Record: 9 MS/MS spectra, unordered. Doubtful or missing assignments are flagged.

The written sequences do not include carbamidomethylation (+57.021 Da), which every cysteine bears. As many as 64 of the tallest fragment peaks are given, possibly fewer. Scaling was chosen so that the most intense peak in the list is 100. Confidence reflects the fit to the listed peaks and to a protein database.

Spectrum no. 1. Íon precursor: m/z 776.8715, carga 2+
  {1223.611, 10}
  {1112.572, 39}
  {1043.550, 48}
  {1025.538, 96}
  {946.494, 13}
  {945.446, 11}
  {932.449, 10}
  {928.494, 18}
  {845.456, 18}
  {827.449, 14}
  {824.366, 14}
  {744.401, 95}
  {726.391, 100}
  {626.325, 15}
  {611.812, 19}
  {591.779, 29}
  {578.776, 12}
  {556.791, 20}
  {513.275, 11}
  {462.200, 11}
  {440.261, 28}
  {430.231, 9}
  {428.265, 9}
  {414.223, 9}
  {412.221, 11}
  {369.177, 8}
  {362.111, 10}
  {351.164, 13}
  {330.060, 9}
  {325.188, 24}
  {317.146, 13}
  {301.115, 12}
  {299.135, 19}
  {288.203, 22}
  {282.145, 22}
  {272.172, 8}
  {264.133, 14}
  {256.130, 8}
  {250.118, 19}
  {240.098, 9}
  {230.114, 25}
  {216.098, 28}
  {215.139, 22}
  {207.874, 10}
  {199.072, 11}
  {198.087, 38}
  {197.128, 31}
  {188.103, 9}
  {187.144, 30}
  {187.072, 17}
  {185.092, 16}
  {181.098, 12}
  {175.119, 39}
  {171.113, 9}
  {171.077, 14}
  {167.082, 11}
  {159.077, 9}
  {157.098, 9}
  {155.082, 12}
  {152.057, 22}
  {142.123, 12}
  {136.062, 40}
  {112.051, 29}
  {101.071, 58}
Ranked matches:
* LTQSPTTPSNAS[+79.9663]IR | fair, 65%
* LTQSPTT[+79.9663]PSNASIR | speculative, 15%
* LTQSPTTPS[+79.9663]NASIR | speculative, 10%
* LTQS[+79.9663]PTTPSNASIR | speculative, 5%
Localization is not certain.
Labelled peaks, taking the likeliest candidate:
  {1223.611, 10} (unassigned)
  {1112.572, 39} (y11-98)
  {1043.550, 48} (unassigned)
  {1025.538, 96} (y10-98)
  {946.494, 13} (unassigned)
  {945.446, 11} (unassigned)
  {932.449, 10} (unassigned)
  {928.494, 18} (y9-98)
  {845.456, 18} (unassigned)
  {827.449, 14} (unassigned)
  {824.366, 14} (y7)
  {744.401, 95} (unassigned)
  {726.391, 100} (y7-98)
  {626.325, 15} (unassigned)
  {611.812, 19} (unassigned)
  {591.779, 29} (unassigned)
  {578.776, 12} (unassigned)
  {556.791, 20} (y11-98^2)
  {513.275, 11} (y10-98^2)
  {462.200, 11} (unassigned)
  {440.261, 28} (unassigned)
  {430.231, 9} (b4)
  {428.265, 9} (y4-98)
  {414.223, 9} (y8-98^2)
  {412.221, 11} (b4-18)
  {369.177, 8} (unassigned)
  {362.111, 10} (unassigned)
  {351.164, 13} (unassigned)
  {330.060, 9} (unassigned)
  {325.188, 24} (b3-18)
  {317.146, 13} (internal TQS)
  {301.115, 12} (unassigned)
  {299.135, 19} (internal PSN)
  {288.203, 22} (y2)
  {282.145, 22} (unassigned)
  {272.172, 8} (unassigned)
  {264.133, 14} (unassigned)
  {256.130, 8} (unassigned)
  {250.118, 19} (unassigned)
  {240.098, 9} (unassigned)
  {230.114, 25} (unassigned)
  {216.098, 28} (unassigned)
  {215.139, 22} (b2)
  {207.874, 10} (unassigned)
  {199.072, 11} (unassigned)
  {198.087, 38} (unassigned)
  {197.128, 31} (b2-18)
  {188.103, 9} (unassigned)
  {187.144, 30} (a2)
  {187.072, 17} (unassigned)
  {185.092, 16} (unassigned)
  {181.098, 12} (unassigned)
  {175.119, 39} (y1)
  {171.113, 9} (unassigned)
  {171.077, 14} (unassigned)
  {167.082, 11} (unassigned)
  {159.077, 9} (unassigned)
  {157.098, 9} (unassigned)
  {155.082, 12} (unassigned)
  {152.057, 22} (unassigned)
  {142.123, 12} (unassigned)
  {136.062, 40} (unassigned)
  {112.051, 29} (unassigned)
  {101.071, 58} (Q immonium)

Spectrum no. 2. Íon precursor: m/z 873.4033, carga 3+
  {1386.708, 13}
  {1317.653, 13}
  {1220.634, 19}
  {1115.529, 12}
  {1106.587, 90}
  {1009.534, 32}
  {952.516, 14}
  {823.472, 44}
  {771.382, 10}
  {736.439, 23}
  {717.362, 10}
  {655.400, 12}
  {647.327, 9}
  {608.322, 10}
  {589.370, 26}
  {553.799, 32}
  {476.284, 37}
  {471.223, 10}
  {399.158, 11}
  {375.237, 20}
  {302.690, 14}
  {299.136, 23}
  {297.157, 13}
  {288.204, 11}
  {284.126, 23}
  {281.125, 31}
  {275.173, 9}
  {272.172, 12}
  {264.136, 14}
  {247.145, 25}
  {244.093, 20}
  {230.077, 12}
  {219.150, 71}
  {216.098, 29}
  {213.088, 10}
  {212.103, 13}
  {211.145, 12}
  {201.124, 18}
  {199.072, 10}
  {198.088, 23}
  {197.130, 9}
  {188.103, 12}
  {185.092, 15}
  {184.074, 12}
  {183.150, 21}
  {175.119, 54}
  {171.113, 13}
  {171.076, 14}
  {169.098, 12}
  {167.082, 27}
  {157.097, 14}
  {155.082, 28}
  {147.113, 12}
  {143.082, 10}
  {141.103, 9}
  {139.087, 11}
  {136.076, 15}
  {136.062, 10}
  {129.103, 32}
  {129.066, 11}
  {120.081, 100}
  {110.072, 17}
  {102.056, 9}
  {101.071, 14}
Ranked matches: not identified

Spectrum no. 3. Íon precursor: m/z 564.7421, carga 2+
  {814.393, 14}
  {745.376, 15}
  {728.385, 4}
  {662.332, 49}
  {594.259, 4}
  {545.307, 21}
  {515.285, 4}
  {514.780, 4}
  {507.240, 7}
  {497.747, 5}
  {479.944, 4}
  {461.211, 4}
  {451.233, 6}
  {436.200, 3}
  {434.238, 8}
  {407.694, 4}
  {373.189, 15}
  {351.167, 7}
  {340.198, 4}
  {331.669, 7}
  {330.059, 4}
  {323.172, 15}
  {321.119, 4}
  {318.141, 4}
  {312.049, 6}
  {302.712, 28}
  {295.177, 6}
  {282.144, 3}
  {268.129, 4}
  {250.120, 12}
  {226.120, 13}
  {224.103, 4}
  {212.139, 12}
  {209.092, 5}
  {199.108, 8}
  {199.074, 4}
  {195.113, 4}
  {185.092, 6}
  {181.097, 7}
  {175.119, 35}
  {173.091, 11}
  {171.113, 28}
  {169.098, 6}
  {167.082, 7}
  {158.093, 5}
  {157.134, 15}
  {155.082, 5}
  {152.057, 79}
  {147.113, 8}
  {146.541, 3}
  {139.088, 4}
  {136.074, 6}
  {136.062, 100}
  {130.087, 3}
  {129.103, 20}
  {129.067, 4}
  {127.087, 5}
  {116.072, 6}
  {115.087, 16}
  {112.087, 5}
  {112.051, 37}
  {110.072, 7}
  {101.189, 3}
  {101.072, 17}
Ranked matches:
* TPST[+79.9663]PMTASR | good, 90%
Mods: phosphorylation on T4; Precursor error: +1.3 ppm
Labelled peaks:
  {814.393, 14} (unassigned)
  {745.376, 15} (y7-98)
  {728.385, 4} (unassigned)
  {662.332, 49} (y6)
  {594.259, 4} (unassigned)
  {545.307, 21} (unassigned)
  {515.285, 4} (unassigned)
  {514.780, 4} (unassigned)
  {507.240, 7} (unassigned)
  {497.747, 5} (unassigned)
  {479.944, 4} (unassigned)
  {461.211, 4} (unassigned)
  {451.233, 6} (unassigned)
  {436.200, 3} (unassigned)
  {434.238, 8} (y4)
  {407.694, 4} (unassigned)
  {373.189, 15} (y7-98^2)
  {351.167, 7} (unassigned)
  {340.198, 4} (unassigned)
  {331.669, 7} (y6^2)
  {330.059, 4} (unassigned)
  {323.172, 15} (unassigned)
  {321.119, 4} (unassigned)
  {318.141, 4} (unassigned)
  {312.049, 6} (unassigned)
  {302.712, 28} (unassigned)
  {295.177, 6} (unassigned)
  {282.144, 3} (unassigned)
  {268.129, 4} (b3-18)
  {250.120, 12} (unassigned)
  {226.120, 13} (unassigned)
  {224.103, 4} (unassigned)
  {212.139, 12} (unassigned)
  {209.092, 5} (unassigned)
  {199.108, 8} (b2)
  {199.074, 4} (unassigned)
  {195.113, 4} (unassigned)
  {185.092, 6} (unassigned)
  {181.097, 7} (b2-18)
  {175.119, 35} (y1)
  {173.091, 11} (unassigned)
  {171.113, 28} (a2)
  {169.098, 6} (unassigned)
  {167.082, 7} (unassigned)
  {158.093, 5} (y1-17)
  {157.134, 15} (unassigned)
  {155.082, 5} (unassigned)
  {152.057, 79} (unassigned)
  {147.113, 8} (unassigned)
  {146.541, 3} (unassigned)
  {139.088, 4} (unassigned)
  {136.074, 6} (unassigned)
  {136.062, 100} (unassigned)
  {130.087, 3} (unassigned)
  {129.103, 20} (unassigned)
  {129.067, 4} (unassigned)
  {127.087, 5} (unassigned)
  {116.072, 6} (unassigned)
  {115.087, 16} (unassigned)
  {112.087, 5} (R-17 immonium)
  {112.051, 37} (unassigned)
  {110.072, 7} (unassigned)
  {101.189, 3} (unassigned)
  {101.072, 17} (unassigned)

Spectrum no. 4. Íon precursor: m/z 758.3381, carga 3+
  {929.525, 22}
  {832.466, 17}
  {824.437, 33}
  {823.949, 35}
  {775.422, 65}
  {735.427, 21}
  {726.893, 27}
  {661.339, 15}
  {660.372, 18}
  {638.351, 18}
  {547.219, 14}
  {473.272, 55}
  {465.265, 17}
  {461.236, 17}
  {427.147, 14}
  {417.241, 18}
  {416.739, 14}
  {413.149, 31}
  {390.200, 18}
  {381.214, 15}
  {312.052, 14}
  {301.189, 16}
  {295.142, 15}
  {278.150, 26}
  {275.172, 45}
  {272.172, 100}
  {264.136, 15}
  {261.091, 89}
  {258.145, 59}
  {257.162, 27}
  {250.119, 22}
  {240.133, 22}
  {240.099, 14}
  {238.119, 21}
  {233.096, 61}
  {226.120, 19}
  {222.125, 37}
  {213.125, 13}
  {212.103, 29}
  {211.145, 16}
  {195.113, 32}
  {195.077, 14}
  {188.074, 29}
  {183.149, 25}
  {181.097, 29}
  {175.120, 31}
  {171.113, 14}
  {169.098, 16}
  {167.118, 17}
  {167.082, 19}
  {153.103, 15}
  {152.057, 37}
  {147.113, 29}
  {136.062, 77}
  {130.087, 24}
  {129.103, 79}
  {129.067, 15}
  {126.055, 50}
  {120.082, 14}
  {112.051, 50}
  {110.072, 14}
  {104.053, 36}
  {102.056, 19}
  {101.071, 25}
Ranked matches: not identified

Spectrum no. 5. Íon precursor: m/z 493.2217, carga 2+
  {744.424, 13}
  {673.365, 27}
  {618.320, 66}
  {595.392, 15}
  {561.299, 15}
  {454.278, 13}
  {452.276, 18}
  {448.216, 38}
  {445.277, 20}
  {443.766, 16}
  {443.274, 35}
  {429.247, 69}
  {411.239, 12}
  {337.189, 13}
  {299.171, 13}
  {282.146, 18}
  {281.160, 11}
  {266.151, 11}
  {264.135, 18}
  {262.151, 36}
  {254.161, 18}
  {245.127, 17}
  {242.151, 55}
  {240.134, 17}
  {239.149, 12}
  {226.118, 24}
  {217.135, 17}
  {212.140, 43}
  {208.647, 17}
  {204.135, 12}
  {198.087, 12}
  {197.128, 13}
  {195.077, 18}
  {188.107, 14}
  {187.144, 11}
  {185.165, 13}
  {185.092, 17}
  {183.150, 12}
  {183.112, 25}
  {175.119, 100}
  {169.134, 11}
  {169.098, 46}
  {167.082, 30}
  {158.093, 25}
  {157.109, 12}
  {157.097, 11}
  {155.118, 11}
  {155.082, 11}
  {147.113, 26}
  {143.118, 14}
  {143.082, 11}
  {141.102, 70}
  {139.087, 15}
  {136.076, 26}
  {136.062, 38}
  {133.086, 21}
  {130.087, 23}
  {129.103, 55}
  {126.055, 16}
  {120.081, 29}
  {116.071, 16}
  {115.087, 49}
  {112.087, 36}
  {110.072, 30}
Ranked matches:
* SS[+79.9663]LGLGESR | fair, 65%
* S[+79.9663]SLGLGESR | speculative, 35%
Localization is not certain.
Labelled peaks, taking the likeliest candidate:
  {744.424, 13} (unassigned)
  {673.365, 27} (unassigned)
  {618.320, 66} (y6)
  {595.392, 15} (unassigned)
  {561.299, 15} (y5)
  {454.278, 13} (unassigned)
  {452.276, 18} (unassigned)
  {448.216, 38} (y4)
  {445.277, 20} (unassigned)
  {443.766, 16} (unassigned)
  {443.274, 35} (unassigned)
  {429.247, 69} (unassigned)
  {411.239, 12} (unassigned)
  {337.189, 13} (unassigned)
  {299.171, 13} (unassigned)
  {282.146, 18} (unassigned)
  {281.160, 11} (unassigned)
  {266.151, 11} (unassigned)
  {264.135, 18} (unassigned)
  {262.151, 36} (y2)
  {254.161, 18} (unassigned)
  {245.127, 17} (y2-17)
  {242.151, 55} (unassigned)
  {240.134, 17} (unassigned)
  {239.149, 12} (unassigned)
  {226.118, 24} (unassigned)
  {217.135, 17} (unassigned)
  {212.140, 43} (unassigned)
  {208.647, 17} (unassigned)
  {204.135, 12} (unassigned)
  {198.087, 12} (unassigned)
  {197.128, 13} (unassigned)
  {195.077, 18} (unassigned)
  {188.107, 14} (unassigned)
  {187.144, 11} (unassigned)
  {185.165, 13} (unassigned)
  {185.092, 17} (unassigned)
  {183.150, 12} (unassigned)
  {183.112, 25} (unassigned)
  {175.119, 100} (y1)
  {169.134, 11} (unassigned)
  {169.098, 46} (unassigned)
  {167.082, 30} (unassigned)
  {158.093, 25} (y1-17)
  {157.109, 12} (y1-18)
  {157.097, 11} (unassigned)
  {155.118, 11} (unassigned)
  {155.082, 11} (unassigned)
  {147.113, 26} (unassigned)
  {143.118, 14} (unassigned)
  {143.082, 11} (unassigned)
  {141.102, 70} (unassigned)
  {139.087, 15} (unassigned)
  {136.076, 26} (unassigned)
  {136.062, 38} (unassigned)
  {133.086, 21} (unassigned)
  {130.087, 23} (unassigned)
  {129.103, 55} (unassigned)
  {126.055, 16} (unassigned)
  {120.081, 29} (unassigned)
  {116.071, 16} (unassigned)
  {115.087, 49} (unassigned)
  {112.087, 36} (R-17 immonium)
  {110.072, 30} (unassigned)

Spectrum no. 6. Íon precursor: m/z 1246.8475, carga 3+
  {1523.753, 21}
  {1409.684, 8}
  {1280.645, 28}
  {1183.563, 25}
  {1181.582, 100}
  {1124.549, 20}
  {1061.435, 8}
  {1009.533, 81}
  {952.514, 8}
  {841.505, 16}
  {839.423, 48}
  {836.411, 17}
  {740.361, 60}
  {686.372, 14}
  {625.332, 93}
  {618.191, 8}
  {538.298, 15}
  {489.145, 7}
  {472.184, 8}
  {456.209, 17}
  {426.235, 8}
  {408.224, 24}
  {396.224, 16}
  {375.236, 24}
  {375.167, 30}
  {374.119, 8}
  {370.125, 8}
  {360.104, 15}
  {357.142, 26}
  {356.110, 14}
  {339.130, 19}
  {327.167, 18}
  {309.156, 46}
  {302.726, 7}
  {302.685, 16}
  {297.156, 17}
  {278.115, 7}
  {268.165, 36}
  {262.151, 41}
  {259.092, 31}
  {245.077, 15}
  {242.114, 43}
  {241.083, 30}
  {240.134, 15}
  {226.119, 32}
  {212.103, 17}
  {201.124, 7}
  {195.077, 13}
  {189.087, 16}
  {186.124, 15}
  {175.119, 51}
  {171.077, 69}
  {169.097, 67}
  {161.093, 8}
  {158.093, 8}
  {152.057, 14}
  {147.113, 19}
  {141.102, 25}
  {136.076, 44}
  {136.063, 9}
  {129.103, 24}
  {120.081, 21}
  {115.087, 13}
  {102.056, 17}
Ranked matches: no reliable match

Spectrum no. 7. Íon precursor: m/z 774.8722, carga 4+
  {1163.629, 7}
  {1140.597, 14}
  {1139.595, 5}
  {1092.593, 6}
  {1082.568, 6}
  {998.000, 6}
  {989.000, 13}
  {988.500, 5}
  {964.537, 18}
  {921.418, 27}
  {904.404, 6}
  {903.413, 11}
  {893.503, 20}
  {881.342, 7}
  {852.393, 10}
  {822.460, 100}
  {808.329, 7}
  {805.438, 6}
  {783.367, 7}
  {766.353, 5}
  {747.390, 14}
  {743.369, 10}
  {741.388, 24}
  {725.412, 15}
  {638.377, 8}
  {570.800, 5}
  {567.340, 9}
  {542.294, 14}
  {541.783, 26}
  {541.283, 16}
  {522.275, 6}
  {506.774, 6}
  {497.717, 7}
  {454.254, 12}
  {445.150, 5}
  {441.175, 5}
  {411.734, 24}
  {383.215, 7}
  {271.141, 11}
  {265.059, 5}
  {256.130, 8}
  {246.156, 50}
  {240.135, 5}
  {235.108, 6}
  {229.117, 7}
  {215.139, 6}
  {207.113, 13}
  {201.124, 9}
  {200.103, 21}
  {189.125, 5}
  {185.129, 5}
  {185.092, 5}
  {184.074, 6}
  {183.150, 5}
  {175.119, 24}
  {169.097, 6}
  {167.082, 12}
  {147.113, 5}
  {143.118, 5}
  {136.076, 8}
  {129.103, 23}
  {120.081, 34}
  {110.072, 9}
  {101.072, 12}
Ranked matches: not identified

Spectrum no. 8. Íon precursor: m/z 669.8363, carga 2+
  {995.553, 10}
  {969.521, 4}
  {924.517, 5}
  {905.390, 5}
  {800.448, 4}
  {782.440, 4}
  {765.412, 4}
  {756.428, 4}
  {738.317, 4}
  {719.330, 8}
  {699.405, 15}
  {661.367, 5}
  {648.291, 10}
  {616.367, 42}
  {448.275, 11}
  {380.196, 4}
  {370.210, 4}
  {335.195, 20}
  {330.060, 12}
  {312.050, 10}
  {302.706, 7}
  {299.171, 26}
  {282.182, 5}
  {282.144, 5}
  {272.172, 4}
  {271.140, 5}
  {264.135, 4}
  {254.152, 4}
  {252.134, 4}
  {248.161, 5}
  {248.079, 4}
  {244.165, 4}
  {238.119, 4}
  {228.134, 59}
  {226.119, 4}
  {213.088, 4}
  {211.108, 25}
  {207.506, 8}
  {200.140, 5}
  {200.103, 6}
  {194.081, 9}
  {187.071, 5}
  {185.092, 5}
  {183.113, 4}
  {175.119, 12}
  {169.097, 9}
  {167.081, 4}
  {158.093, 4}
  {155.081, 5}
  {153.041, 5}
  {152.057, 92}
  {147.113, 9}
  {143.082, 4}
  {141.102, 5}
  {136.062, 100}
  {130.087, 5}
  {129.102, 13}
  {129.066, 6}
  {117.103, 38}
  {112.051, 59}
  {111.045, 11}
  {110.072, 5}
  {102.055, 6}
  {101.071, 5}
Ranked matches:
* VQAAATT[+79.9663]PAISTK | good, 85%
* VQAAAT[+79.9663]TPAISTK | speculative, 10%
Localization is not certain.
Mods: phosphorylation on T7; Precursor error: -0.9 ppm
Labelled peaks, taking the likeliest candidate:
  {995.553, 10} (unassigned)
  {969.521, 4} (unassigned)
  {924.517, 5} (unassigned)
  {905.390, 5} (unassigned)
  {800.448, 4} (y8-98)
  {782.440, 4} (unassigned)
  {765.412, 4} (unassigned)
  {756.428, 4} (unassigned)
  {738.317, 4} (unassigned)
  {719.330, 8} (unassigned)
  {699.405, 15} (y7-98)
  {661.367, 5} (unassigned)
  {648.291, 10} (unassigned)
  {616.367, 42} (y6)
  {448.275, 11} (y4)
  {380.196, 4} (unassigned)
  {370.210, 4} (b4)
  {335.195, 20} (y3)
  {330.060, 12} (unassigned)
  {312.050, 10} (unassigned)
  {302.706, 7} (unassigned)
  {299.171, 26} (b3)
  {282.182, 5} (internal PAI)
  {282.144, 5} (b3-17)
  {272.172, 4} (unassigned)
  {271.140, 5} (internal QAA)
  {264.135, 4} (unassigned)
  {254.152, 4} (unassigned)
  {252.134, 4} (unassigned)
  {248.161, 5} (y2)
  {248.079, 4} (unassigned)
  {244.165, 4} (unassigned)
  {238.119, 4} (unassigned)
  {228.134, 59} (b2)
  {226.119, 4} (unassigned)
  {213.088, 4} (unassigned)
  {211.108, 25} (b2-17)
  {207.506, 8} (unassigned)
  {200.140, 5} (a2)
  {200.103, 6} (unassigned)
  {194.081, 9} (unassigned)
  {187.071, 5} (unassigned)
  {185.092, 5} (unassigned)
  {183.113, 4} (unassigned)
  {175.119, 12} (unassigned)
  {169.097, 9} (unassigned)
  {167.081, 4} (unassigned)
  {158.093, 4} (unassigned)
  {155.081, 5} (unassigned)
  {153.041, 5} (unassigned)
  {152.057, 92} (unassigned)
  {147.113, 9} (y1)
  {143.082, 4} (unassigned)
  {141.102, 5} (unassigned)
  {136.062, 100} (unassigned)
  {130.087, 5} (y1-17)
  {129.102, 13} (y1-18)
  {129.066, 6} (unassigned)
  {117.103, 38} (unassigned)
  {112.051, 59} (unassigned)
  {111.045, 11} (unassigned)
  {110.072, 5} (unassigned)
  {102.055, 6} (unassigned)
  {101.071, 5} (Q immonium)

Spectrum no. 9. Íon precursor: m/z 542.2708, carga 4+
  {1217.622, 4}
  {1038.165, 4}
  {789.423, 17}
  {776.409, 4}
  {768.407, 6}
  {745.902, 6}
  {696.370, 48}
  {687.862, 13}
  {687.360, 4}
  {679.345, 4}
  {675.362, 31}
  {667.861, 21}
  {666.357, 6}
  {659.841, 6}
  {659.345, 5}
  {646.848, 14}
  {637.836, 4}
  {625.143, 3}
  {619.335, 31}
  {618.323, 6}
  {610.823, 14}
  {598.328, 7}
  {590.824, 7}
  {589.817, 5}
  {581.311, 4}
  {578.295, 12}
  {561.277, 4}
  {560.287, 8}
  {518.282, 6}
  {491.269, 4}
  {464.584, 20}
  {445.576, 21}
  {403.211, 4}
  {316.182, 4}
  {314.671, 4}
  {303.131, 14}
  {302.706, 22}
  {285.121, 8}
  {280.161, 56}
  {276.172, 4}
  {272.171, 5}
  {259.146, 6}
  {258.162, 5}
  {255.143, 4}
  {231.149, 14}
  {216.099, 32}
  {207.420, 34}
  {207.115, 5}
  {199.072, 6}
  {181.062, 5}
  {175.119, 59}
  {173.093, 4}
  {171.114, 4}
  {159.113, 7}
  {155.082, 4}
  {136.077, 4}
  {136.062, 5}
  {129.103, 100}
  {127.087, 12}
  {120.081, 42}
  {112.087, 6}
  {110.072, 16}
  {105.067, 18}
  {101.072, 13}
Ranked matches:
* KFSQSVGPGAVRPES[+79.9663]PMRR | firm, 99%
Mods: phosphorylation on S15; Precursor error: -1.1 ppm
Labelled peaks:
  {1217.622, 4} (unassigned)
  {1038.165, 4} (unassigned)
  {789.423, 17} (y15-98^2)
  {776.409, 4} (unassigned)
  {768.407, 6} (unassigned)
  {745.902, 6} (y14-98^2)
  {696.370, 48} (y13-98^2)
  {687.862, 13} (unassigned)
  {687.360, 4} (unassigned)
  {679.345, 4} (unassigned)
  {675.362, 31} (unassigned)
  {667.861, 21} (y12-98^2)
  {666.357, 6} (unassigned)
  {659.841, 6} (unassigned)
  {659.345, 5} (b6-18)
  {646.848, 14} (unassigned)
  {637.836, 4} (unassigned)
  {625.143, 3} (unassigned)
  {619.335, 31} (y11-98^2)
  {618.323, 6} (unassigned)
  {610.823, 14} (unassigned)
  {598.328, 7} (unassigned)
  {590.824, 7} (y10-98^2)
  {589.817, 5} (unassigned)
  {581.311, 4} (unassigned)
  {578.295, 12} (b5)
  {561.277, 4} (b5-17)
  {560.287, 8} (b5-18)
  {518.282, 6} (unassigned)
  {491.269, 4} (b4)
  {464.584, 20} (unassigned)
  {445.576, 21} (unassigned)
  {403.211, 4} (unassigned)
  {316.182, 4} (unassigned)
  {314.671, 4} (y5-98^2)
  {303.131, 14} (internal SQS)
  {302.706, 22} (unassigned)
  {285.121, 8} (internal SQS-18)
  {280.161, 56} (y4^2)
  {276.172, 4} (b2)
  {272.171, 5} (unassigned)
  {259.146, 6} (b2-17)
  {258.162, 5} (b2-18)
  {255.143, 4} (unassigned)
  {231.149, 14} (unassigned)
  {216.099, 32} (unassigned)
  {207.420, 34} (unassigned)
  {207.115, 5} (unassigned)
  {199.072, 6} (unassigned)
  {181.062, 5} (unassigned)
  {175.119, 59} (y1)
  {173.093, 4} (unassigned)
  {171.114, 4} (unassigned)
  {159.113, 7} (unassigned)
  {155.082, 4} (unassigned)
  {136.077, 4} (unassigned)
  {136.062, 5} (unassigned)
  {129.103, 100} (unassigned)
  {127.087, 12} (unassigned)
  {120.081, 42} (F immonium)
  {112.087, 6} (R-17 immonium)
  {110.072, 16} (unassigned)
  {105.067, 18} (unassigned)
  {101.072, 13} (Q immonium)

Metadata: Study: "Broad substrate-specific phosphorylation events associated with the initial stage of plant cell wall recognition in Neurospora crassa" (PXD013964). Species of origin: Neurospora crassa. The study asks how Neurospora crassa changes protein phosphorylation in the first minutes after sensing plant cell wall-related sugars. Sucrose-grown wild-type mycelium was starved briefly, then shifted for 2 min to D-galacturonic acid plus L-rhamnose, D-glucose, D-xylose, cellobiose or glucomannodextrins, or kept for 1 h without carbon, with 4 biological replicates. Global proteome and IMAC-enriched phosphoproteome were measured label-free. Spectra from Q Exactive.